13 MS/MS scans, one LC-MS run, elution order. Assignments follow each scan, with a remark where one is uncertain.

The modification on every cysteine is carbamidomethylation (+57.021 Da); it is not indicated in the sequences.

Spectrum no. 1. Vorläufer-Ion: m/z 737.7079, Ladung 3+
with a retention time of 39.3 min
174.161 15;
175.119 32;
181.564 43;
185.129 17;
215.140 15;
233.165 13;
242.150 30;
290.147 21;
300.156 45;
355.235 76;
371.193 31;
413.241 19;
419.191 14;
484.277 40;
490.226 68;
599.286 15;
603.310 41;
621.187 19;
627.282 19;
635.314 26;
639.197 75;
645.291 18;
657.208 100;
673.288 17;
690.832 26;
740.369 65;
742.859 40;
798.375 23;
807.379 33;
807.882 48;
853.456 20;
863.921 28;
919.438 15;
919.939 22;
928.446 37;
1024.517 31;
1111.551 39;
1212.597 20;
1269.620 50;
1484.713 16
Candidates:
  IAK[Acetyl]EIESQGTSGNIHIAEDR via the M+1 peak [99%]
Assigned peaks: 175.119: y1 | 185.129: b2 | 242.150: int AK[Acetyl] | 290.147: y2 | 300.156: int K[Acetyl]E | 355.235: b3 | 371.193: int AK[Acetyl]E | 413.241: int K[Acetyl]EI | 419.191: y3 | 484.277: b4 | 490.226: y4 | 603.310: y5 | 635.314: y12²⁺ | 690.832: y13-NH3²⁺ | 740.369: y6 | 742.859: y14²⁺ | 798.375: y15-H2O²⁺ | 807.379: y15²⁺ | 807.882: y15²⁺ iso1 | 853.456: y7 | 863.921: y16²⁺ | 919.438: y17-H2O²⁺ | 919.939: y17-NH3²⁺ | 928.446: y17²⁺ | 1024.517: y9 | 1111.551: y10 | 1212.597: y11 | 1269.620: y12 | 1484.713: y14

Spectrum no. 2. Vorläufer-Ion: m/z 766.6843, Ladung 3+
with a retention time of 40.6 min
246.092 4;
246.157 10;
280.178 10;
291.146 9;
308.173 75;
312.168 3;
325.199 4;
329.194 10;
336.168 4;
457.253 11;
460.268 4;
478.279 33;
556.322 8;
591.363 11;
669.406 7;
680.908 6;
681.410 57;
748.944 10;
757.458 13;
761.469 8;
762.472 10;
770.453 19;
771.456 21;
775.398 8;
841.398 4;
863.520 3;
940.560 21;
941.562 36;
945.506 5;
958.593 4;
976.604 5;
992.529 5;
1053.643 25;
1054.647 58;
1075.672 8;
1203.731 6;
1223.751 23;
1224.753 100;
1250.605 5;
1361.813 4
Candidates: not identified

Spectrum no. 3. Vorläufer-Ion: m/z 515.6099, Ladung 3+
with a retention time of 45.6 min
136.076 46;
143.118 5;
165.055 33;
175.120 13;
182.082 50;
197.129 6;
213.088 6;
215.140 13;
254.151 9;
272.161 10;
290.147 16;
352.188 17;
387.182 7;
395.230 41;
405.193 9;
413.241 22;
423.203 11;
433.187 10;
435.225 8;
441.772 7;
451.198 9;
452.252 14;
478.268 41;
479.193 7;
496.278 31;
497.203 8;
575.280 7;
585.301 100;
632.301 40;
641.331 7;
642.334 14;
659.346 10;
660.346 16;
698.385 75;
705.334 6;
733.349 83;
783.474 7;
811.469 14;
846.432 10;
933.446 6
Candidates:
  REAIDIITGK[Acetyl]DDR via the M+1 peak [99%]
Assigned peaks: 143.118: imm K(ac) | 175.120: y1 | 197.129: int IT-H2O | 215.140: int IT | 254.151: int ITG-H2O | 272.161: int ITG | 290.147: y2 | 413.241: int AIDI | 575.280: y4 | 585.301: b5 | 632.301: y5 | 698.385: b6 | 733.349: y6 | 783.474: a7 | 811.469: b7 | 846.432: y7

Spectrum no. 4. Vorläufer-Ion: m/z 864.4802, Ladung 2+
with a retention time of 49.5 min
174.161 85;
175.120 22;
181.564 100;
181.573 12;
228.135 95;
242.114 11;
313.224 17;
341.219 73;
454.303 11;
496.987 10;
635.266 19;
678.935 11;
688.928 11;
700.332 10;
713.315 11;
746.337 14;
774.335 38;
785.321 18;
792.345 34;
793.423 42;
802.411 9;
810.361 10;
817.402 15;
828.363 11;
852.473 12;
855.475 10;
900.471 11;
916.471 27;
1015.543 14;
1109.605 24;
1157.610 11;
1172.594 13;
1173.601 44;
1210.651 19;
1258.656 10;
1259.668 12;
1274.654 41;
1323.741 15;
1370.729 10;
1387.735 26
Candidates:
  GK[Acetyl]ILTGTVVSTK[Acetyl]M[Oxidation]HR [85%]
Assigned peaks: 175.120: y1 | 228.135: b2 | 313.224: a3 | 341.219: b3 | 454.303: b4 | 817.402: y6 | 852.473: y7-CH4SO | 855.475: precursor-H2O²⁺ | 916.471: y7 | 1015.543: y8 | 1109.605: y10-CH4SO | 1173.601: y10 | 1210.651: y11-CH4SO | 1274.654: y11 | 1323.741: y12-CH4SO | 1387.735: y12

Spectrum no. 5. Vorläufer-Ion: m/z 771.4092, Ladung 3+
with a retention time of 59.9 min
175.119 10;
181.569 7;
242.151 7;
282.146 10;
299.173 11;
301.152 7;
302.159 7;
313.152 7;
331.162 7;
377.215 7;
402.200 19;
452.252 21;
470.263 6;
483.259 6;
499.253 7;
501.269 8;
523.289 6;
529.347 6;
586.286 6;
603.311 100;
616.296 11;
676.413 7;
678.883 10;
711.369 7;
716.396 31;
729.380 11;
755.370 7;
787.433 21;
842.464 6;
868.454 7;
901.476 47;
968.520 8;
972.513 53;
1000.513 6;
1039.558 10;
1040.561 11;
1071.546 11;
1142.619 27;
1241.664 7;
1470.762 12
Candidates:
  TTQAVDIIN[Deamidated]GGVK[Acetyl]ANALPETTR [90%]
Assigned peaks: 175.119: y1 | 242.151: int K[Acetyl]A | 299.173: int QAV | 301.152: int TQA | 302.159: y5²⁺ | 313.152: b3-H2O | 331.162: b3 | 377.215: y3 | 402.200: b4 | 483.259: b5-H2O | 501.269: b5 | 586.286: y5-NH3 | 603.311: y5 | 616.296: b6 | 711.369: b7-H2O | 716.396: y6 | 729.380: b7 | 787.433: y7 | 842.464: b8 | 901.476: y8 | 972.513: y9 | 1142.619: y10 | 1470.762: y14

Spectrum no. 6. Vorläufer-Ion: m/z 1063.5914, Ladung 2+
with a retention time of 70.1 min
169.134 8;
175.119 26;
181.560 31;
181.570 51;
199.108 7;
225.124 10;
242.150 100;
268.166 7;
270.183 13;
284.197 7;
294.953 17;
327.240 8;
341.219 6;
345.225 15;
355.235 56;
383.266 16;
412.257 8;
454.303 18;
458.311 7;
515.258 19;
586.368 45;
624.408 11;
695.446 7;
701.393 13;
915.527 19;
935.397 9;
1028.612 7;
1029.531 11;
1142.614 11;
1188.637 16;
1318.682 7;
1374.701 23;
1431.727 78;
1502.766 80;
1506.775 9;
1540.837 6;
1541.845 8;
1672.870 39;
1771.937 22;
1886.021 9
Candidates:
  AK[Acetyl]IVK[Acetyl]AGGECITLDQLAVR [85%]
Assigned peaks: 175.119: y1 | 225.124: b2-NH3 | 242.150: b2 | 270.183: int VK[Acetyl] | 284.197: int K[Acetyl]I | 327.240: a3 | 341.219: int VK[Acetyl]A | 345.225: y3 | 355.235: b3 | 383.266: int K[Acetyl]IV | 412.257: int QLAV | 454.303: b4 | 458.311: y4 | 586.368: y5 | 624.408: b5 | 695.446: b6 | 701.393: y6 | 915.527: y8 | 1028.612: y9 | 1188.637: y10 | 1374.701: y12 | 1431.727: y13 | 1502.766: y14 | 1672.870: y15 | 1771.937: y16

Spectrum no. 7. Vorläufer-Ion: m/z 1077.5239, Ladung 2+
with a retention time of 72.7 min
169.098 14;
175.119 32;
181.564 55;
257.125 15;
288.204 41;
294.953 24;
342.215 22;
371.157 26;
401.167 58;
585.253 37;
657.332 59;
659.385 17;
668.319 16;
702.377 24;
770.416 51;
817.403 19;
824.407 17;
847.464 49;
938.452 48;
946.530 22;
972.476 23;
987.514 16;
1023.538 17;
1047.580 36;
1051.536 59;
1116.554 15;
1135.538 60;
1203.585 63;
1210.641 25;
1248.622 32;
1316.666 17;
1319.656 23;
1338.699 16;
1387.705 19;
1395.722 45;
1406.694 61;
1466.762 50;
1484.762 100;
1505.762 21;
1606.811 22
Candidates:
  N[Deamidated]DK[Acetyl]FTVSAIYSDLPQQER [90%]
Assigned peaks: 175.119: y1 | 401.167: b3 | 657.332: y5 | 770.416: y6 | 972.476: y8 | 1135.538: y9 | 1248.622: y10 | 1319.656: y11 | 1406.694: y12 | 1505.762: y13 | 1606.811: y14

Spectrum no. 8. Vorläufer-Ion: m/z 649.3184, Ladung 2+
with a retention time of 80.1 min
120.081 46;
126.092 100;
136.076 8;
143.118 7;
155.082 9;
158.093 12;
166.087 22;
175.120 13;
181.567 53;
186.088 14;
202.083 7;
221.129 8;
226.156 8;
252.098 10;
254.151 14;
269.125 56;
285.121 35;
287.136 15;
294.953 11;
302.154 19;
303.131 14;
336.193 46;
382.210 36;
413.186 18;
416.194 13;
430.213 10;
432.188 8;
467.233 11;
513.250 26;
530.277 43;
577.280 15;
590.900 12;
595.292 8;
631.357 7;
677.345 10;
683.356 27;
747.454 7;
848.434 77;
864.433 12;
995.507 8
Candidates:
  NATFP[Oxidation]GVQMK[Acetyl]F [95%]
Assigned peaks: 120.081: imm F | 126.092: imm K(ac)-NH3 | 143.118: imm K(ac) | 158.093: a2 | 166.087: y1 | 186.088: b2 | 269.125: b3-H2O | 287.136: b3 | 336.193: y2 | 416.194: b4-H2O | 430.213: int QMK[Acetyl] | 467.233: y3 | 577.280: y4-H2O | 595.292: y4 | 864.433: y7

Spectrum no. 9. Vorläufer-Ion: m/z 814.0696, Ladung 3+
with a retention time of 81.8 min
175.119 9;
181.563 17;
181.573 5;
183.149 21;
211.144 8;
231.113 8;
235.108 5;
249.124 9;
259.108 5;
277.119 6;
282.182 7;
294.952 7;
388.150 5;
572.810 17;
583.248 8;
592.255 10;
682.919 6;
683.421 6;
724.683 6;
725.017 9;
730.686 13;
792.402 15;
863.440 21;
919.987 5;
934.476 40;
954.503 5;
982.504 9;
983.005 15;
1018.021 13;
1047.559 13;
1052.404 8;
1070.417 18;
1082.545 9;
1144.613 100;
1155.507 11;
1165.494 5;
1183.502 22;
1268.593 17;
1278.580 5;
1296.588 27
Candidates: no confident match

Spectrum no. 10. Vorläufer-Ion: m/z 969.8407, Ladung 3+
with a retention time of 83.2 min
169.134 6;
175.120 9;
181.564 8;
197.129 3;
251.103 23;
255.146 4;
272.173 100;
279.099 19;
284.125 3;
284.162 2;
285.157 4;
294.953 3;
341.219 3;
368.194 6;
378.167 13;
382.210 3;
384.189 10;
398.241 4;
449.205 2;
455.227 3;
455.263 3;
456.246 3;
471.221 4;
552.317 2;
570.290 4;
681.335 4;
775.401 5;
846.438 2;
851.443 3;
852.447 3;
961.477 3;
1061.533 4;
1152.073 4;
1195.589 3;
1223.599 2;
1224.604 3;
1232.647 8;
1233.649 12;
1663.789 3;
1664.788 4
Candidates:
  ILQHLDQAVGLNTSN[Deamidated]LQMLVLDEADR [20%]
  TARLIRTVVDDEGNYINEFCIRPR [15%]
  ILQHLDQAVGLN[Deamidated]TSNLQMLVLDEADR [15%]
  ILQHLDQAVGLNTSNLQMLVLDEADR via the M+1 peak [5%]
Assigned peaks, assuming the first: 175.120: y1 | 851.443: b16-NH3²⁺ | 1061.533: y9 | 1152.073: y21²⁺

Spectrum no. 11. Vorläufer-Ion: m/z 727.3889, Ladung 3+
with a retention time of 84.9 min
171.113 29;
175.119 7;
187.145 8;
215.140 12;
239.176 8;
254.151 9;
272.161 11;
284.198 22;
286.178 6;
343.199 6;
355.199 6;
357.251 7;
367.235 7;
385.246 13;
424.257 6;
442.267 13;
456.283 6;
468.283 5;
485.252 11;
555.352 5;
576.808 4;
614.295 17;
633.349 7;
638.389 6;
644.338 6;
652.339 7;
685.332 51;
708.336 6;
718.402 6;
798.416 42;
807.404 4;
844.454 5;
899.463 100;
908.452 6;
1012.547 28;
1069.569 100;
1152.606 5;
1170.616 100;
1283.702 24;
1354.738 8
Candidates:
  LK[Acetyl]FDALFPQK[Acetyl]TVADTVM[Oxidation]R [40%]
Assigned peaks: 175.119: y1 | 284.198: b2 | 644.338: y6-CH4SO | 652.339: y11²⁺ | 708.336: y6 | 807.404: y7 | 844.454: y8-CH4SO | 908.452: y8

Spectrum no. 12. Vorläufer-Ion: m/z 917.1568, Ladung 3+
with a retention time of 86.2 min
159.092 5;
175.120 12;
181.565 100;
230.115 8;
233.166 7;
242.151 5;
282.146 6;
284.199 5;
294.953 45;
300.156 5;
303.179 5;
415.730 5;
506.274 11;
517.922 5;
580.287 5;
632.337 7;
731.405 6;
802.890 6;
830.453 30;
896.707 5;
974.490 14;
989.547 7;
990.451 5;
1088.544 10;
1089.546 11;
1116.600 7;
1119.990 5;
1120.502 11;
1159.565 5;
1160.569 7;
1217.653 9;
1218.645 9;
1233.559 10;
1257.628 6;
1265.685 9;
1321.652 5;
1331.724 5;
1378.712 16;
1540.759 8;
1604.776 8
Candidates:
  VPNYEVSEK[Acetyl]AFLLTQSK[Acetyl]VSIEQR [30%]
Assigned peaks: 175.120: y1 | 303.179: y2 | 580.287: b10²⁺ | 632.337: y5 | 731.405: y6 | 1088.544: b9 | 1089.546: b9 iso1 | 1116.600: y9 | 1159.565: b10 | 1217.653: y10

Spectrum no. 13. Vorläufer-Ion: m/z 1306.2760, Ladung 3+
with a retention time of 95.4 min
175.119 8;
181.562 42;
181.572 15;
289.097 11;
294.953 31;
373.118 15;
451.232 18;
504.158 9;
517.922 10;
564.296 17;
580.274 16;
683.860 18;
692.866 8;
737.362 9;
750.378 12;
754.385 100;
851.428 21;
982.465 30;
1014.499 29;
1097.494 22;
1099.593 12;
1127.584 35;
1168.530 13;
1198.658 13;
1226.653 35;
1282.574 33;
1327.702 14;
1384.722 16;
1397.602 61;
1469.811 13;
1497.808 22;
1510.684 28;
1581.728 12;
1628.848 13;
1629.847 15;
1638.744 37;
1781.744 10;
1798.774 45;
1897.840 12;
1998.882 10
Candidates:
  RPASNIDPYLVTGIMCETVCGAIDNADMTK[Acetyl]EFER via the M+1 peak [99%]
Assigned peaks: 175.119: y1 | 289.097: int CGA | 451.232: y3 | 564.296: b10²⁺ | 580.274: y4 | 683.860: b13-H2O²⁺ | 692.866: b13²⁺ | 737.362: b7-NH3 | 750.378: y5 | 754.385: b7 | 982.465: y7 | 1014.499: b9 | 1097.494: y8 | 1099.593: a10 | 1127.584: b10 | 1168.530: y9 | 1198.658: a11 | 1226.653: b11 | 1282.574: y10 | 1327.702: b12 | 1384.722: b13 | 1397.602: y11 | 1469.811: a14 | 1497.808: b14 | 1510.684: y12 | 1581.728: y13 | 1628.848: b15 | 1629.847: b15 iso1 | 1638.744: y14 | 1781.744: y15-NH3 | 1798.774: y15 | 1897.840: y16 | 1998.882: y17

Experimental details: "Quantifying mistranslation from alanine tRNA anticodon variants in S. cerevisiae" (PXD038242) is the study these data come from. The sample was obtained from Saccharomyces cerevisiae. The sample: material: cells; medium: medium lacking leucine and uracil. The peptides come from proteins digested with trypsin. Note that the data were acquired on Orbitrap Eclipse with HCD fragmentation.